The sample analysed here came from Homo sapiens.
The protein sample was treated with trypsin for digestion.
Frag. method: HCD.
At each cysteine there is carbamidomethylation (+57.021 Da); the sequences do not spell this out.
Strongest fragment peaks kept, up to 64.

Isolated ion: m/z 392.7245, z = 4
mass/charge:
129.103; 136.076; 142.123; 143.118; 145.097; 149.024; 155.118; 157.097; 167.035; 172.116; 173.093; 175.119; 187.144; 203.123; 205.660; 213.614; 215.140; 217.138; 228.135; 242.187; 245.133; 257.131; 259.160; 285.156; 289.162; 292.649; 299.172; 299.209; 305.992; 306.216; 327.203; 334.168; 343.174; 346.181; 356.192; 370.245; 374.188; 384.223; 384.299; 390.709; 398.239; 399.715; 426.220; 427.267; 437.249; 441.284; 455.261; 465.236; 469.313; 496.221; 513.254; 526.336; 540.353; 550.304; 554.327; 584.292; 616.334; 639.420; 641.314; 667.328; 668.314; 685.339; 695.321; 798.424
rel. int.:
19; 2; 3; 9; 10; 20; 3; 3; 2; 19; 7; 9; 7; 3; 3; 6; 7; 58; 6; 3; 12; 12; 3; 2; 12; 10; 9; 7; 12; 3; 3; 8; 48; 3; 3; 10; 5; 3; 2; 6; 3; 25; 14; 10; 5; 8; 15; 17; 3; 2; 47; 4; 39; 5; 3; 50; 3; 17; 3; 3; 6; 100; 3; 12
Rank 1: LKAVAGVMITASHNR
Estimated probability: 98%
Modified residues: none
Formula: C67H118N22O19S
Calculated mass: 1566.8664 Da
Mass error: +1.6 ppm
Bonds covered: 10 of 14
From protein: Glucose 1,6-bisphosphate synthase (PGM2L1, Q6PCE3)
Residues: 164-178
Observed mass: 1566.869 Da
Order not shown by the fragments: L1-K2, A3-G6
Fragment ions: y6 at 685.339; internal-MI-CO at 217.138; y5 at 584.292; y6 2+ at 343.174; y4 at 513.254; b6 at 540.353; y7 2+ at 399.715; internal-GV-CO at 129.103; y8 2+ at 465.236; b7 at 639.420; y3 at 426.220; y2 at 289.162; y7 at 798.424; y4 2+ at 257.131; internal-MI at 245.133; internal-TA-CO at 145.097; y5 2+ at 292.649; internal-KAVA at 370.245; internal-AVAG at 299.172; y1 at 175.119; y6-H2O 2+ at 334.168; internal-IT-CO at 187.144; internal-KAV at 299.209; internal-IT at 215.140; internal-TA at 173.093; y3 2+ at 213.614; y7-H2O 2+ at 390.709; y6-NH3 at 668.314; internal-VAG at 228.135; internal-VAGV at 327.203; internal-MIT at 346.181; internal-GV at 157.097; y6-H2O at 667.328; b2 at 242.187